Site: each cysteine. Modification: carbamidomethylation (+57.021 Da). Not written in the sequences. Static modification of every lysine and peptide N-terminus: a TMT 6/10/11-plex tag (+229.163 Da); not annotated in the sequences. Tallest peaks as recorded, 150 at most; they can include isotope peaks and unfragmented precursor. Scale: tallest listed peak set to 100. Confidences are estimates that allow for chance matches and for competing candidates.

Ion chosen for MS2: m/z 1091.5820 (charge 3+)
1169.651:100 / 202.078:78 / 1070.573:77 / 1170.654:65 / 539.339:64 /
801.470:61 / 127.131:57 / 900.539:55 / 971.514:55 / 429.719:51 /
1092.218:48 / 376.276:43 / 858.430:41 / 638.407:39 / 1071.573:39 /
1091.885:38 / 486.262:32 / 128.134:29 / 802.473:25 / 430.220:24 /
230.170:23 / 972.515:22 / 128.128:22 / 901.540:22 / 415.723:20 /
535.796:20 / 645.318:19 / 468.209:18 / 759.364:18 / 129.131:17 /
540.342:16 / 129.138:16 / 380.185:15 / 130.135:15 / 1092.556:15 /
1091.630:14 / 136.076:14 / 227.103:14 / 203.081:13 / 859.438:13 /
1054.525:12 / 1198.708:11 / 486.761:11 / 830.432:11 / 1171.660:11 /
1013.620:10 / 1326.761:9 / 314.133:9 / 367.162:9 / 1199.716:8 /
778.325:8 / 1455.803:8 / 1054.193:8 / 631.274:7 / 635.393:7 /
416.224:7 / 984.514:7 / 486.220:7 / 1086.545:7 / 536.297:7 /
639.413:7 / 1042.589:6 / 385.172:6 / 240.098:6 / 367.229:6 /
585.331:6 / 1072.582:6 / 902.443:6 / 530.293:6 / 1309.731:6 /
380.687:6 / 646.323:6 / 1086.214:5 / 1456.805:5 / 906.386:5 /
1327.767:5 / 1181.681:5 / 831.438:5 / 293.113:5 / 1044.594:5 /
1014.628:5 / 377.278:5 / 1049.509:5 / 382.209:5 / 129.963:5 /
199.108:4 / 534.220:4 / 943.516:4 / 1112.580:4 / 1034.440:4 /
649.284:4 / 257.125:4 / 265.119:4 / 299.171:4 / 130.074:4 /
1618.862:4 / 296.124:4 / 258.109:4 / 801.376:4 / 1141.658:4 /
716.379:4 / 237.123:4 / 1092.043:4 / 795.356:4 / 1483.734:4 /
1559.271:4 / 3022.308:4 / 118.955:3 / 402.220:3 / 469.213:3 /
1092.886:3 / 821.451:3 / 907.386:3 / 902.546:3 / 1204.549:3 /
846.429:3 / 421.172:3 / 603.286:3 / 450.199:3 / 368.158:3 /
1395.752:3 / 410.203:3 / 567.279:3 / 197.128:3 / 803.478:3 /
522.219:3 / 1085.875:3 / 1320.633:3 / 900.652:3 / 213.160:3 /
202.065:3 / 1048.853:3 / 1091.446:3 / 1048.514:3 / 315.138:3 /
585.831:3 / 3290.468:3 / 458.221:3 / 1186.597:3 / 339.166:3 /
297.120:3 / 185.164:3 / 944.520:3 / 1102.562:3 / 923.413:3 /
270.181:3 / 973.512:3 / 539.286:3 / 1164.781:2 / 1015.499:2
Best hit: HYDNVLVVPESATYEQQGIVYVYK (high)
Modifications: only the fixed ones | Molecular formula: C146[13C]8H232N32[15N]2O44 | Calculated monoisotopic mass: 3271.7171 Da | Share of listed intensity explained: 68% | Bonds covered: 19 of 23 | Precursor neutral mass: 3271.724 Da | Cleavage: one end was not made by the enzyme
Peak assignments: 376.276 y1, 539.339 y2, 638.407 y3, 801.470 y4, 900.539 y5, 1013.620 y6, 1198.708 y8, 1326.761 y9, 1455.803 y10, 1618.862 y11, 367.229 b1, 530.293 b2, 645.318 b3, 759.364 b4, 380.185 b4^2, 858.430 b5, 429.719 b5^2, 971.514 b6, 486.262 b6^2, 535.796 b7^2, 1169.651 b8, 585.331 b8^2, 1395.752 b10, 1181.681 y8-NH3, 1309.731 y9-NH3, 830.432 a5, 943.516 a6, 1141.658 a8, 185.164 internal VL-CO, 197.128 internal VP, 199.108 internal PE-CO, 213.160 internal VL, 227.103 internal PE, 237.123 internal TY-CO, 240.098 internal EQ-H2O, 257.125 internal QQ, 258.109 internal EQ, 265.119 internal TY, 270.181 internal GIV, 293.113 internal YE, 296.124 internal PES-H2O, 299.171 internal QGI, 314.133 internal PES, 385.172 internal PESA, 421.172 internal YEQ, 486.220 internal PESAT, 522.219 internal TYEQ, 649.284 internal PESATY, 136.076 immonium Y, 230.170 whole tag, 127.131 reporter ion, 128.128 reporter ion, 128.134 reporter ion, 129.131 reporter ion, 129.138 reporter ion, 130.135 reporter ion, 315.138 internal PES M+1, 377.278 y1 M+1, 380.687 b4^2 M+1, 430.220 b5^2 M+1, 486.761 b6^2 M+1, 536.297 b7^2 M+1, 540.342 y2 M+1, 585.831 b8^2 M+1, 639.413 y3 M+1, 646.323 b3 M+1, 802.473 y4 M+1, 803.478 y4 M+2, 831.438 a5 M+1, 859.438 b5 M+1, 901.540 y5 M+1, 902.546 y5 M+2, 944.520 a6 M+1, 972.515 b6 M+1, 973.512 b6 M+2, 1014.628 y6 M+1, 1170.654 b8 M+1, 1171.660 b8 M+2, 1199.716 y8 M+1, 1327.767 y9 M+1, 1456.805 y10 M+1

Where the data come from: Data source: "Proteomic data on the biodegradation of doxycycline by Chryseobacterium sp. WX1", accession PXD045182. Material from Chryseobacterium sp. P567 was analysed. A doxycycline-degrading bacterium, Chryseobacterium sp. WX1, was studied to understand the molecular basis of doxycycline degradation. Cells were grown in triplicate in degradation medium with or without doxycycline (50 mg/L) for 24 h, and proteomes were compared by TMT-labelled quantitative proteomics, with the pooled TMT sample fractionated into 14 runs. Sample details: strain: WX1; material: cells; time: 24 h; medium: doxycycline degradation medium. Proteins were subjected to digestion with trypsin. Fragmentation by HCD; spectra measured on Orbitrap Exploris 480.